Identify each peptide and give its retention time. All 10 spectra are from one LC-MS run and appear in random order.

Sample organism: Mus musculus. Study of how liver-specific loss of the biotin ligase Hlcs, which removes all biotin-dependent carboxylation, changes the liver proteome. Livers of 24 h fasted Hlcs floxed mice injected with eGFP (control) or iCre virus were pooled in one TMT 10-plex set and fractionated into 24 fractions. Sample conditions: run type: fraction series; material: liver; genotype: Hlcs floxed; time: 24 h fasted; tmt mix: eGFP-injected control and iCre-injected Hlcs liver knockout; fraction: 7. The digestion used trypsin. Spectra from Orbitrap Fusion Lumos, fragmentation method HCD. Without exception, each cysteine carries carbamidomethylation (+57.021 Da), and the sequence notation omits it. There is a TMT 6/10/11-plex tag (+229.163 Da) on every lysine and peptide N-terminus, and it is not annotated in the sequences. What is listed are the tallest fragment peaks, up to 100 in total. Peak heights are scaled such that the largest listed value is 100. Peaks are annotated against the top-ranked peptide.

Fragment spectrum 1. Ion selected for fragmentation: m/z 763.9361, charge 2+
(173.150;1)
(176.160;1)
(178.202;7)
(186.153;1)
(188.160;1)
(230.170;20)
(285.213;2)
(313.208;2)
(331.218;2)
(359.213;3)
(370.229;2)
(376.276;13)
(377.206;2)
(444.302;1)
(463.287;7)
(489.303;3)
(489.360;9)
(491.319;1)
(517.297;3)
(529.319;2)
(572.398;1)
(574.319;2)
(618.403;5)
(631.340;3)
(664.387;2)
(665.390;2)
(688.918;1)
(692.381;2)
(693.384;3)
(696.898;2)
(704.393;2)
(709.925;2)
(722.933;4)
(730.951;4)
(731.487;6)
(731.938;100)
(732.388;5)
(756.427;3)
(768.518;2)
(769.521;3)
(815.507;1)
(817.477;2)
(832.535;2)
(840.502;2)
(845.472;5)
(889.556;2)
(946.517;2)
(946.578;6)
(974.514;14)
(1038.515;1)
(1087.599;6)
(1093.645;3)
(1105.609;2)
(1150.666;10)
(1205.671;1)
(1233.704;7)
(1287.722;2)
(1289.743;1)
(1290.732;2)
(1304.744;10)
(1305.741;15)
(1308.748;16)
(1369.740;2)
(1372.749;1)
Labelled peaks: 376.276 (y1), 489.360 (y2), 618.403 (y3), 731.487 (y4), 832.535 (y5), 889.556 (y6), 946.578 (y7), 1093.645 (y8), 1150.666 (y9), 377.206 (b1), 1038.515 (b8), 815.507 (y5-NH3), 370.229 (b2-CH4SO), 517.297 (b3-CH4SO), 574.319 (b4-CH4SO), 631.340 (b5-CH4SO), 732.388 (b6-CH4SO), 845.472 (b7-CH4SO), 974.514 (b8-CH4SO), 1087.599 (b9-CH4SO), 731.938 (precursor-CH4SO++), 230.170 (whole tag)
Ranked matches:
  M(+15.99)GFGGTLEIK (confidence 99%)
RT: 57.6 min

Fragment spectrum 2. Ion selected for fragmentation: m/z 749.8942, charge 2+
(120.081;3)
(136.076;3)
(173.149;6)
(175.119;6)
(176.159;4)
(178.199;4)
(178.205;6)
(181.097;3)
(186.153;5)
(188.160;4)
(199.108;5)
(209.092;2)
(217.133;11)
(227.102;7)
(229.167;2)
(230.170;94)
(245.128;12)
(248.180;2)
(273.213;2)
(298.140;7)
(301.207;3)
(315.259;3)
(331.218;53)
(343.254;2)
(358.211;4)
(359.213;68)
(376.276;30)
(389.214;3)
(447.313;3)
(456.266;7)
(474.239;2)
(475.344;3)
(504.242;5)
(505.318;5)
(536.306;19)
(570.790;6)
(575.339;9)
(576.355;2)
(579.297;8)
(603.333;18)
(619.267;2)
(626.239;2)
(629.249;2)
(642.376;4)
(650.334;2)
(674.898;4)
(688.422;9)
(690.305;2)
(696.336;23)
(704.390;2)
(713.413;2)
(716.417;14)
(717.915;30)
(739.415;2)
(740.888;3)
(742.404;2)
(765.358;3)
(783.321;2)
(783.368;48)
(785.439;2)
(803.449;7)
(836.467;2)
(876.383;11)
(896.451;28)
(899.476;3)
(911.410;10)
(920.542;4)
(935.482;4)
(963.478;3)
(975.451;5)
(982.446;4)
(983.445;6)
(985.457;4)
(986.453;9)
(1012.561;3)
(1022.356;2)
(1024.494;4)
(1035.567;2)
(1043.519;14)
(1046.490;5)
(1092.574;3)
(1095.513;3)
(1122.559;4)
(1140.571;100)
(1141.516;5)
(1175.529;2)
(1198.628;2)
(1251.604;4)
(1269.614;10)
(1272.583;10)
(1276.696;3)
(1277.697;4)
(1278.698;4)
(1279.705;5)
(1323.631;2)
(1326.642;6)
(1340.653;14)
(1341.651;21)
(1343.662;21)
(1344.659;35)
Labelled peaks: 376.276 (y1), 536.306 (y2), 696.336 (y3), 783.368 (y4), 896.451 (y5), 1043.519 (y6), 1140.571 (y7), 570.790 (y7++), 359.213 (b1), 456.266 (b2), 603.333 (b3), 716.417 (b4), 803.449 (b5), 963.478 (b6), 765.358 (y4-H2O), 1122.559 (y7-H2O), 785.439 (b5-H2O), 331.218 (a1), 575.339 (a3), 688.422 (a4), 935.482 (a6), 740.888 (precursor-H2O++), 217.133 (internal PF-CO), 245.128 (internal PF), 358.211 (internal PFL), 120.081 (imm F), 230.170 (whole tag)
Ranked matches:
  EPFLSCCK (confidence 99%)
Probable co-eluting peptide: AYDATCLVK, 2+, precursor 749.92. Ions: 475.344 (y2), 579.297 (b3), 650.334 (b4), 911.410 (b6), 920.542 (y6), 1024.494 (b7), 1035.567 (y7), 1198.628 (y8)
RT: 53.4 min

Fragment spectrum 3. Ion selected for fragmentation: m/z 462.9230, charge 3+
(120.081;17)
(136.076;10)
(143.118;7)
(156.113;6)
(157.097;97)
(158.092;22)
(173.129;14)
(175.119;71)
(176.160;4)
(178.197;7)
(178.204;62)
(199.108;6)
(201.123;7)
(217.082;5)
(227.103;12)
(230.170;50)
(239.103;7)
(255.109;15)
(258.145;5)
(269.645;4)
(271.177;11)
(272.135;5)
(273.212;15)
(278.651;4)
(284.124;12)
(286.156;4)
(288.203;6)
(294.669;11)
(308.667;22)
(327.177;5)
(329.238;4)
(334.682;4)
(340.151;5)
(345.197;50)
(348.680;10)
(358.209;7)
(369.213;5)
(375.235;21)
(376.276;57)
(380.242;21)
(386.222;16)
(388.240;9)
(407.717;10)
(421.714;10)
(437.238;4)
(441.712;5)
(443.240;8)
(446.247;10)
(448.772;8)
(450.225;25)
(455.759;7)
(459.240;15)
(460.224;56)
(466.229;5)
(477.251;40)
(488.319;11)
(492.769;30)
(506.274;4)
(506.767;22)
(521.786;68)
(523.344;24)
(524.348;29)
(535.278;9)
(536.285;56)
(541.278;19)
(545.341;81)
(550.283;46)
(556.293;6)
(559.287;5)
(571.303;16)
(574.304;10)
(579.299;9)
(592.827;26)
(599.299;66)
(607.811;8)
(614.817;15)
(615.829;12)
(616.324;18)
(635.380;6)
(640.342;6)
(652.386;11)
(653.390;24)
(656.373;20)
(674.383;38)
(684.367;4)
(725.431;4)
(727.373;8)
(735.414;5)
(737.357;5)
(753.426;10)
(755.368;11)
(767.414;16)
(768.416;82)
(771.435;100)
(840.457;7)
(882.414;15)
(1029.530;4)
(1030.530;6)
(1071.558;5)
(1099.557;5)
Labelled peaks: 175.119 (y1), 288.203 (y2), 375.235 (y3), 488.319 (y4), 545.341 (y5), 674.383 (y6), 771.435 (y7), 386.222 (y7++), 521.786 (y9++), 345.197 (b1), 460.224 (b2), 616.324 (b3), 308.667 (b3++), 421.714 (b5++), 450.225 (b6++), 506.767 (b7++), 1099.557 (b8), 550.283 (b8++), 158.092 (y1-NH3), 271.177 (y2-NH3), 358.209 (y3-NH3), 656.373 (y6-H2O), 753.426 (y7-H2O), 455.759 (y8-NH3++), 599.299 (b3-NH3), 348.680 (b4-NH3++), 882.414 (b6-NH3), 441.712 (b6-NH3++), 541.278 (b8-H2O++), 1071.558 (a8), 173.129 (internal LS-CO), 199.108 (internal PE-CO), 201.123 (internal LS), 227.103 (internal PE), 258.145 (internal GLS), 272.135 (internal DR), 284.124 (internal PEG), 230.170 (whole tag)
Ranked matches:
  DDRPEGLSLR (confidence 99%)
RT: 36.4 min

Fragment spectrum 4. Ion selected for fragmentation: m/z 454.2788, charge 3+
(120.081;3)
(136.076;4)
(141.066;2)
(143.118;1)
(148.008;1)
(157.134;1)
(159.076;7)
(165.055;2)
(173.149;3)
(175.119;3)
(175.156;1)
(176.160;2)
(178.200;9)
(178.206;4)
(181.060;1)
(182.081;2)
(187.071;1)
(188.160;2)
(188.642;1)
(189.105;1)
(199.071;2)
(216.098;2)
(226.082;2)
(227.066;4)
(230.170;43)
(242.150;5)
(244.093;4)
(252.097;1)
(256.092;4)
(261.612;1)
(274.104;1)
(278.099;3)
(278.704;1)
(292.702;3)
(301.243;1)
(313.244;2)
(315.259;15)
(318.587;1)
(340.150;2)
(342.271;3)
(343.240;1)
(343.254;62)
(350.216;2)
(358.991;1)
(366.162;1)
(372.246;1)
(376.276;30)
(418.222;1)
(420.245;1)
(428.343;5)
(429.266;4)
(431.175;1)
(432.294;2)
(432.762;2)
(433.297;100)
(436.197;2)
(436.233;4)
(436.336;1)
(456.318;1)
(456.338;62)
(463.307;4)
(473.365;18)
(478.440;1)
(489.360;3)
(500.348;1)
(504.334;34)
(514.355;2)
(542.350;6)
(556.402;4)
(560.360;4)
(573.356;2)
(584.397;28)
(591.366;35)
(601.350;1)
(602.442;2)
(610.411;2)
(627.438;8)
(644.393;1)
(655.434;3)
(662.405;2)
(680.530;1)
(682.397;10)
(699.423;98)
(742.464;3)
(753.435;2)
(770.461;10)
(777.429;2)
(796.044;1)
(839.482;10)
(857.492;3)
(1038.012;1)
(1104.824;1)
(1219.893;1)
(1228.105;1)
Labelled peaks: 376.276 (y1), 188.642 (y1++), 433.297 (y2), 504.334 (y3), 591.366 (y4), 662.405 (y5), 777.429 (y6), 343.254 (b1), 456.338 (b2), 584.397 (b3), 699.423 (b4), 770.461 (b5), 857.492 (b6), 573.356 (y4-H2O), 644.393 (y5-H2O), 682.397 (b4-NH3), 753.435 (b5-NH3), 839.482 (b6-H2O), 315.259 (a1), 428.343 (a2), 556.402 (a3), 742.464 (a5), 141.066 (internal AS-H2O), 159.076 (internal AS), 187.071 (internal DA), 216.098 (internal SAG), 242.150 (internal LQ), 244.093 (internal QD), 256.092 (internal DAS-H2O), 274.104 (internal DAS), 230.170 (whole tag)
Ranked matches:
  ILQDASAGK (confidence 99%)
RT: 49.0 min

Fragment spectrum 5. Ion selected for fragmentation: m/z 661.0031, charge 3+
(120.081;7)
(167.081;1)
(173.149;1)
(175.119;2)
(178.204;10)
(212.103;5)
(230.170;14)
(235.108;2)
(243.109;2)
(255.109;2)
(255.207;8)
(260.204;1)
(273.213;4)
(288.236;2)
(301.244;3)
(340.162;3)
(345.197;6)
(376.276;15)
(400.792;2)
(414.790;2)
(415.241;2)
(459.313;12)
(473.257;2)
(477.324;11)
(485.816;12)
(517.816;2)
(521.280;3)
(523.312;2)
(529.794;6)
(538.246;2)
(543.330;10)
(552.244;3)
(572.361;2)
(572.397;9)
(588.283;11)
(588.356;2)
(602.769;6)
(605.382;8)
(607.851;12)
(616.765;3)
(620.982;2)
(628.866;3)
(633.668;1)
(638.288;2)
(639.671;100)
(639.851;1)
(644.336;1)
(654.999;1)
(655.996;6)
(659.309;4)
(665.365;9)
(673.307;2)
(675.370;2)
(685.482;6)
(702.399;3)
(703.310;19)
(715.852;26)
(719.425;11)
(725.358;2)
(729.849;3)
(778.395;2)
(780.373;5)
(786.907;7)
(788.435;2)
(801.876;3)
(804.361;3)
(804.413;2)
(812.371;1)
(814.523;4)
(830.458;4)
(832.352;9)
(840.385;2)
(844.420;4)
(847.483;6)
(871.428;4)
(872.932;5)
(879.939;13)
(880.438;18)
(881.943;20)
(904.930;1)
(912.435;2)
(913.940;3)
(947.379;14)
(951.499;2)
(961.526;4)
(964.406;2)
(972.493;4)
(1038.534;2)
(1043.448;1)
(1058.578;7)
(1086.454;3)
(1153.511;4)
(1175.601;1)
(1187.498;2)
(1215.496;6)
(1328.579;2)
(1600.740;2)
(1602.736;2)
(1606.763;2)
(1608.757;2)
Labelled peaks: 376.276 (y1), 523.312 (y2), 517.816 (y6++), 639.851 (y8++), 345.197 (b1), 473.257 (b2), 588.283 (b3), 703.310 (b4), 832.352 (b5), 947.379 (b6), 552.244 (b7++), 616.765 (b8++), 673.307 (b9++), 729.849 (b10++), 459.313 (y2-CH4SO), 572.397 (y3-CH4SO), 685.482 (y4-CH4SO), 814.523 (y5-CH4SO), 485.816 (y6-CH4SO++), 607.851 (y8-CH4SO++), 1086.454 (b7-NH3), 1215.496 (b8-NH3), 1328.579 (b9-NH3), 804.361 (a5), 639.671 (precursor-CH4SO+++), 654.999 (precursor-H2O+++), 230.170 (whole tag)
Ranked matches:
  DQDDEDRELIM(+15.99)K (confidence 99%)
RT: 42.6 min

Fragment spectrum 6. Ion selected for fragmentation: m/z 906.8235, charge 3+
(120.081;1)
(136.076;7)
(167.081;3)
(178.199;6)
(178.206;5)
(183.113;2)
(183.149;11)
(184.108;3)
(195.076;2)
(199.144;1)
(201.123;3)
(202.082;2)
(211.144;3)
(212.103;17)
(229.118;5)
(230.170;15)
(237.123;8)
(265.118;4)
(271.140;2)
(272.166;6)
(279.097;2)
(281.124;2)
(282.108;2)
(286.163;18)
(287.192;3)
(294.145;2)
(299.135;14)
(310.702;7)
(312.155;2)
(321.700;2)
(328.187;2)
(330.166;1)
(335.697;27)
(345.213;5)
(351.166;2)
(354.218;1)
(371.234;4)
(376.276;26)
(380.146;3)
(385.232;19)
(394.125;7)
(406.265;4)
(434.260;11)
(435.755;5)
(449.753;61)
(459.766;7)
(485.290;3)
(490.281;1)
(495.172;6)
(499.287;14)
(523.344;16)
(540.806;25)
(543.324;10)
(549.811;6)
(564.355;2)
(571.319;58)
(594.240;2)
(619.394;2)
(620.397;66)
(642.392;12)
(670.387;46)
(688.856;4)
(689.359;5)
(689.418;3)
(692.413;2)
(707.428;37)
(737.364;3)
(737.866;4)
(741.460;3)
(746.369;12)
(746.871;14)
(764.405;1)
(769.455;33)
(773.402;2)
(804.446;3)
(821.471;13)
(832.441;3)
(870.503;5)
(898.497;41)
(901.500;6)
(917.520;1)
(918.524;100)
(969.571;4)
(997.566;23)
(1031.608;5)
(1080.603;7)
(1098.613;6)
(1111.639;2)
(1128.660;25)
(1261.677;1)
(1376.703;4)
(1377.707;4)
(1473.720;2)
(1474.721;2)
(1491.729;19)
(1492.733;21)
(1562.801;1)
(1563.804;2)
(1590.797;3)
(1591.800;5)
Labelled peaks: 376.276 (y1), 523.344 (y2), 620.397 (y3), 310.702 (y3++), 707.428 (y4), 354.218 (y4++), 821.471 (y5), 918.524 (y6), 459.766 (y6++), 1031.608 (y7), 1128.660 (y8), 287.192 (b1), 434.260 (b2), 571.319 (b3), 286.163 (b3++), 670.387 (b4), 335.697 (b4++), 769.455 (b5), 385.232 (b5++), 898.497 (b6), 449.753 (b6++), 997.566 (b7), 499.287 (b7++), 1098.613 (b8), 549.811 (b8++), 1261.677 (b9), 1376.703 (b10), 688.856 (b10++), 1491.729 (b11), 746.369 (b11++), 1590.797 (b12), 689.418 (y4-H2O), 345.213 (y4-H2O++), 804.446 (y5-NH3), 901.500 (y6-NH3), 1111.639 (y8-NH3), 490.281 (b7-H2O++), 1080.603 (b8-H2O), 540.806 (b8-H2O++), 1473.720 (b11-H2O), 737.364 (b11-H2O++), 406.265 (a2), 543.324 (a3), 642.392 (a4), 741.460 (a5), 870.503 (a6), 969.571 (a7), 1562.801 (a12), 183.113 (internal VT-H2O), 183.149 (internal PI-CO), 184.108 (internal PN-CO), 199.144 (internal VV), 201.123 (internal VT), 202.082 (internal NS), 211.144 (internal PI), 212.103 (internal PN), 229.118 (internal VE), 237.123 (internal TY-CO), 265.118 (internal TY), 279.097 (internal YD), 281.124 (internal PNS-H2O), 299.135 (internal PNS), 312.155 (internal DVP), 328.187 (internal VVE), 330.166 (internal EVT), 380.146 (internal TYD), 394.125 (internal YDD), 495.172 (internal TYDD), 120.081 (imm F), 136.076 (imm Y), 230.170 (whole tag), 689.359 (b10++ 13C), 737.866 (b11-H2O++ 13C), 746.871 (b11++ 13C), 1377.707 (b10 13C), 1474.721 (b11-H2O 13C), 1492.733 (b11 13C), 1563.804 (a12 13C), 1591.800 (b12 13C)
Ranked matches:
  GFHVVEVTYDDVPIPNSPFK (confidence 99%)
RT: 66.9 min

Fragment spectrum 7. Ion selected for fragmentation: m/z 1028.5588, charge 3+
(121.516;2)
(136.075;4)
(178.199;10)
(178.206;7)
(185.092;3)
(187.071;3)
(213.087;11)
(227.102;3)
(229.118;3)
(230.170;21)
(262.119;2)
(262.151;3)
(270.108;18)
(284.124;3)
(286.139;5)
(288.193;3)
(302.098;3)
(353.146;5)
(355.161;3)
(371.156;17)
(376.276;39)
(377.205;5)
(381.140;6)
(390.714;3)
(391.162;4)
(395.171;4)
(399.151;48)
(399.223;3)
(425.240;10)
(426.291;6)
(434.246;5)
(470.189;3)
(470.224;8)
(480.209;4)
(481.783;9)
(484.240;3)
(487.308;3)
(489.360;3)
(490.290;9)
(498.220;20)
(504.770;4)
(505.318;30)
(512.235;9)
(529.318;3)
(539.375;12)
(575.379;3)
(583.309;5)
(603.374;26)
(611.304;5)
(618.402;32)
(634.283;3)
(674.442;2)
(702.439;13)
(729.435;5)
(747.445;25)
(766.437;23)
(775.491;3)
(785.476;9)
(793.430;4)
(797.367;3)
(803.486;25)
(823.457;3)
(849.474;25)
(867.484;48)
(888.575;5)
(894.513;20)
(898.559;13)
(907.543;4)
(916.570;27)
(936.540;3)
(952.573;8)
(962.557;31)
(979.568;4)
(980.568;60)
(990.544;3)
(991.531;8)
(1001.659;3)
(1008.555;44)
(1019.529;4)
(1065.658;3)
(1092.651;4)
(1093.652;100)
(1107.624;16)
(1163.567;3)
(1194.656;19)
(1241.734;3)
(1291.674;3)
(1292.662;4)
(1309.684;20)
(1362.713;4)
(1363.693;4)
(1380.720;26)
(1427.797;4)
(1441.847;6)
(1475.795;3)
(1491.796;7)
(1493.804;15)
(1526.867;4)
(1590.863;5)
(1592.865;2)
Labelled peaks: 376.276 (y1), 505.318 (y2), 618.402 (y3), 747.445 (y4), 894.513 (y5), 1008.555 (y6), 1107.624 (y7), 1194.656 (y8), 1309.684 (y9), 1380.720 (y10), 1493.804 (y11), 1592.865 (y12), 377.205 (b1), 490.290 (b2), 603.374 (b3), 766.437 (b4), 867.484 (b5), 980.568 (b6), 1093.652 (b7), 1491.796 (b11), 1590.863 (b12), 487.308 (y2-H2O), 729.435 (y4-H2O), 990.544 (y6-H2O), 991.531 (y6-NH3), 1291.674 (y9-H2O), 1292.662 (y9-NH3), 1362.713 (y10-H2O), 1363.693 (y10-NH3), 1475.795 (y11-H2O), 426.291 (b2-CH4SO), 539.375 (b3-CH4SO), 702.439 (b4-CH4SO), 803.486 (b5-CH4SO), 849.474 (b5-H2O), 916.570 (b6-CH4SO), 962.557 (b6-H2O), 1241.734 (b9-CH4SO), 1427.797 (b11-CH4SO), 1526.867 (b12-CH4SO), 575.379 (a3), 952.573 (a6), 1065.658 (a7), 185.092 (internal PD-CO), 187.071 (internal GE), 213.087 (internal PD), 229.118 (internal EV), 262.119 (internal NF), 270.108 (internal PDG), 286.139 (internal GEV), 302.098 (internal DGE), 391.162 (internal NFE), 399.151 (internal PDGE), 399.223 (internal GEVI), 498.220 (internal PDGEV), 611.304 (internal PDGEVI), 136.075 (imm Y), 230.170 (whole tag)
Ranked matches:
  M(+15.99)LIYTILPDGEVIADSVNFEIEK (confidence 99%)
RT: 77.3 min

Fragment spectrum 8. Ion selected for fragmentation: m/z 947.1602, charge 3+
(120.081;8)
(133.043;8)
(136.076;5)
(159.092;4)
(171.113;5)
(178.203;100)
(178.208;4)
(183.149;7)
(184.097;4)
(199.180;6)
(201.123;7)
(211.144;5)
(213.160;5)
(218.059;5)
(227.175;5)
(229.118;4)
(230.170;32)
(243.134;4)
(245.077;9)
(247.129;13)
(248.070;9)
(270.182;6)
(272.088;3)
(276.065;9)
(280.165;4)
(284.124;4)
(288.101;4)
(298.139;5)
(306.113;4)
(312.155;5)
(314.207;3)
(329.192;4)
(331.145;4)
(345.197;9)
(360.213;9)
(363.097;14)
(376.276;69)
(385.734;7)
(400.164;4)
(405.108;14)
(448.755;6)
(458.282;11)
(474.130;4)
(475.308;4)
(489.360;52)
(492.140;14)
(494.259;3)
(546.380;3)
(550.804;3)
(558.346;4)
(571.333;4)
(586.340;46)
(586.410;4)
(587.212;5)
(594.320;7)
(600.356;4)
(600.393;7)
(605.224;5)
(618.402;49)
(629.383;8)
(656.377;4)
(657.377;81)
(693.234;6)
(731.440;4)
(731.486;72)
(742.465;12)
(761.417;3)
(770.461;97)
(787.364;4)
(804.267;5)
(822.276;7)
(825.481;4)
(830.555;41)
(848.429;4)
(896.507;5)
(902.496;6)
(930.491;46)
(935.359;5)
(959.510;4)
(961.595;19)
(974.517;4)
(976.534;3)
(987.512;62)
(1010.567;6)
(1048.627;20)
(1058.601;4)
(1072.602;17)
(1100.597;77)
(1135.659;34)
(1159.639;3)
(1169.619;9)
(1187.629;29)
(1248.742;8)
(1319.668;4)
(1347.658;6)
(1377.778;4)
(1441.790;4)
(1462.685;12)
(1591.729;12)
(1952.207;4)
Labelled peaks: 376.276 (y1), 489.360 (y2), 618.402 (y3), 731.486 (y4), 830.555 (y5), 961.595 (y6), 1048.627 (y7), 1135.659 (y8), 1248.742 (y9), 1377.778 (y10), 345.197 (b1), 458.282 (b2), 586.340 (b3), 657.377 (b4), 770.461 (b5), 930.491 (b6), 987.512 (b7), 1100.597 (b8), 1187.629 (b9), 1347.658 (b10), 1462.685 (b11), 1591.729 (b12), 600.393 (y3-H2O), 1169.619 (b9-H2O), 558.346 (a3), 629.383 (a4), 742.465 (a5), 902.496 (a6), 1072.602 (a8), 1159.639 (a9), 1319.668 (a10), 171.113 (internal GL), 201.123 (internal LS), 213.160 (internal VL), 218.059 (internal CG), 243.134 (internal EL), 245.077 (internal DE), 248.070 (internal SC), 276.065 (internal CD), 288.101 (internal SSM-H2O), 306.113 (internal SSM), 331.145 (internal ICG), 363.097 (internal SCD), 405.108 (internal CDE), 492.140 (internal SCDE), 133.043 (imm C(cam)), 230.170 (whole tag)
Ranked matches:
  DLQAICGLSCDELSSMVLELK (confidence 99%)
RT: 79.5 min

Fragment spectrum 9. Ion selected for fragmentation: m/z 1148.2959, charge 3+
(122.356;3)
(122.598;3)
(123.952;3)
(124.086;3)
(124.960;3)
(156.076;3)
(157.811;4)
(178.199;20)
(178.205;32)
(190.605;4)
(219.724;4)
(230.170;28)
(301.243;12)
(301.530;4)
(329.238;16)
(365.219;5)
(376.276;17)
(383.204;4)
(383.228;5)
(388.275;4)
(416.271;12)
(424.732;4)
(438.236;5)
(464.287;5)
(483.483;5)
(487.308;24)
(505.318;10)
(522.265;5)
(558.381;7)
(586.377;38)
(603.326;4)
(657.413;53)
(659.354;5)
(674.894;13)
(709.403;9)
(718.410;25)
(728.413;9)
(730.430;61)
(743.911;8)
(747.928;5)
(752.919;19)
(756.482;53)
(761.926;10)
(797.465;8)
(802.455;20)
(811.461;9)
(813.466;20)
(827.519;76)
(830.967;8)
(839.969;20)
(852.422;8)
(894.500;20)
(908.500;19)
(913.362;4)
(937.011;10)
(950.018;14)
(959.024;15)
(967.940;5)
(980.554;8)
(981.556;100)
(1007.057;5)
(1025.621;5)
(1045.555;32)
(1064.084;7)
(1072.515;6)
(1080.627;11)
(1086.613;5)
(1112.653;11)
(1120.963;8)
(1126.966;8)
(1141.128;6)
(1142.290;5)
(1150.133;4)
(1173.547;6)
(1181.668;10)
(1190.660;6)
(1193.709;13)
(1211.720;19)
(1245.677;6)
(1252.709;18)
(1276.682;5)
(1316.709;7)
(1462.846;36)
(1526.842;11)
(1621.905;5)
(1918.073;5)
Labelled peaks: 376.276 (y1), 505.318 (y2), 730.430 (y4), 1045.555 (y7), 1245.677 (y9), 1316.709 (y10), 1526.842 (y12), 329.238 (b1), 416.271 (b2), 487.308 (b3), 586.377 (b4), 657.413 (b5), 756.482 (b6), 827.519 (b7), 1025.621 (b9), 1112.653 (b10), 1211.720 (b11), 674.894 (b12++), 718.410 (b13++), 761.926 (b14++), 1621.905 (b15), 811.461 (b15++), 839.969 (b16++), 908.500 (b17++), 959.024 (b18++), 1064.084 (b20++), 1150.133 (b22++), 813.466 (y5-CH4SO), 981.556 (y7-CH4SO), 1080.627 (y8-CH4SO), 1181.668 (y9-CH4SO), 1252.709 (y10-CH4SO), 1462.846 (y12-CH4SO), 1193.709 (b11-H2O), 709.403 (b13-H2O++), 752.919 (b14-H2O++), 802.455 (b15-H2O++), 830.967 (b16-H2O++), 950.018 (b18-H2O++), 1141.128 (b22-H2O++), 1190.660 (b23-H2O++), 301.243 (a1), 388.275 (a2), 558.381 (a4), 1126.966 (precursor-CH4SO+++), 1142.290 (precursor-H2O+++), 383.228 (internal TPIA), 522.265 (internal PTSVH), 230.170 (whole tag)
Ranked matches:
  VSAVAVAPTSVHSSVGHTPIATVPAM(+15.99)PQEK (confidence 99%)
RT: 52.1 min

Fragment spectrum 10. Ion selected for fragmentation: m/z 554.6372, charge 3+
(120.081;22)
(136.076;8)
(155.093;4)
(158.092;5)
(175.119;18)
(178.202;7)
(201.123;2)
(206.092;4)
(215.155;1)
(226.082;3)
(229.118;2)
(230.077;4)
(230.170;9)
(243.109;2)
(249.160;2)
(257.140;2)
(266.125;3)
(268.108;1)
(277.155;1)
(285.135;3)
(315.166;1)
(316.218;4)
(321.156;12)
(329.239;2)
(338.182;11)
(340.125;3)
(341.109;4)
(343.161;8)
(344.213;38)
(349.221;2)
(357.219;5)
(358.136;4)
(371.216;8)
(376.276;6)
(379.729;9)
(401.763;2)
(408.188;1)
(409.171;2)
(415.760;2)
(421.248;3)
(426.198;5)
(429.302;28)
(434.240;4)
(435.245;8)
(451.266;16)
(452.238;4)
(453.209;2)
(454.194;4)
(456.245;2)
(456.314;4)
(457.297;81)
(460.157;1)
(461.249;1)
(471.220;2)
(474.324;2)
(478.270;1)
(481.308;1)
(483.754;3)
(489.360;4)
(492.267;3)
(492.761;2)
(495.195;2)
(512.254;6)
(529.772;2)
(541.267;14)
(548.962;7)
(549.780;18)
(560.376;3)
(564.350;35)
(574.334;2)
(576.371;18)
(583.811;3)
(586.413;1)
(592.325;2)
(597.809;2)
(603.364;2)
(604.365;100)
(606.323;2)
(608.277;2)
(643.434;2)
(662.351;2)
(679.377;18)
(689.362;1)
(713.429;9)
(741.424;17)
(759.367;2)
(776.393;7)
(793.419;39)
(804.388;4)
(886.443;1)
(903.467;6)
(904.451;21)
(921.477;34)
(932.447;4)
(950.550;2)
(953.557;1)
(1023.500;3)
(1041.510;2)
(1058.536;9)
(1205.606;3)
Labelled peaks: 175.119 (y1), 338.182 (y2), 451.266 (y3), 564.350 (y4), 679.377 (y5), 793.419 (y6), 921.477 (y7), 1058.536 (y8), 529.772 (y8++), 1205.606 (y9), 344.213 (b1), 457.297 (b2), 604.365 (b3), 741.424 (b4), 371.216 (b4++), 435.245 (b5++), 492.267 (b6++), 549.780 (b7++), 606.323 (b8++), 158.092 (y1-NH3), 321.156 (y2-NH3), 434.240 (y3-NH3), 662.351 (y5-NH3), 776.393 (y6-NH3), 903.467 (y7-H2O), 904.451 (y7-NH3), 452.238 (y7-H2O++), 1041.510 (y8-NH3), 483.754 (b6-NH3++), 541.267 (b7-NH3++), 597.809 (b8-NH3++), 316.218 (a1), 429.302 (a2), 576.371 (a3), 713.429 (a4), 548.962 (precursor-NH3+++), 201.123 (internal DI-CO), 229.118 (internal DI), 230.077 (internal ND), 243.109 (internal QN), 249.160 (internal IY-CO), 257.140 (internal FH-CO), 266.125 (internal HQ), 277.155 (internal IY), 285.135 (internal FH), 343.161 (internal NDI), 358.136 (internal QND), 456.245 (internal NDII), 471.220 (internal QNDI), 495.195 (internal HQND), 120.081 (imm F), 136.076 (imm Y), 230.170 (whole tag)
Ranked matches:
  NIFHQNDIIYR (confidence 99%)
RT: 53.4 min